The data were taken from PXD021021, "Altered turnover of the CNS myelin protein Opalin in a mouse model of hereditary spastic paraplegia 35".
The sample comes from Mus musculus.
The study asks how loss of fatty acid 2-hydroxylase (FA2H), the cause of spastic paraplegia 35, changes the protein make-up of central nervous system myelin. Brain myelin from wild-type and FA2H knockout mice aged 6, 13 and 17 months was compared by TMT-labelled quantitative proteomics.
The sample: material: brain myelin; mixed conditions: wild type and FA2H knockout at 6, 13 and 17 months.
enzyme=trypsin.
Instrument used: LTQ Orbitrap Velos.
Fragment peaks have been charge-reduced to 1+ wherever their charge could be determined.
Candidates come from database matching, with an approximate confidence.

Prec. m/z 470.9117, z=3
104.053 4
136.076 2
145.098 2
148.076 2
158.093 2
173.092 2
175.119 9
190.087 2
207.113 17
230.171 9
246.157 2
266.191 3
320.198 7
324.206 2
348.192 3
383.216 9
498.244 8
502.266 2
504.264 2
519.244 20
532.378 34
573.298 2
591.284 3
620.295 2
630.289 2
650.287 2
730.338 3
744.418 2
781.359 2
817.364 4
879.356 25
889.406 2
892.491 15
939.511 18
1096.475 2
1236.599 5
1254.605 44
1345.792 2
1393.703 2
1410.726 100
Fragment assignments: y1+ = 175.12; y2+ = 532.38; y3++ = 324.21; y5+ = 892.49; y6++ = 504.26; b2+ = 519.24; b3+ = 650.29; b5+ = 879.36; y1-NH3+ = 158.09; y4-NH3+ = 744.42; prec+ = 1410.73; imm M = 104.05; whole tag = 230.17
Ranked matches: {"(tmt)-C(pam)DMNDK(tmt)R": 0.99}
PTMs: a TMT 6/10/11-plex tag on the N-terminus, propionamide on C1 and a TMT 6/10/11-plex tag on K6; Molecular formula: C51[13C]8H101N15[15N]2O18S2; Theoretical neutral mass: 1409.7161 Da; Mass error: -2.0 ppm; Share of listed intensity explained: 60%; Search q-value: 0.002; From protein: Ras-related protein Rab-8B (Rab8b, P61028); Location: 123-129; Organism: Mus musculus; Residues the ladder does not order: none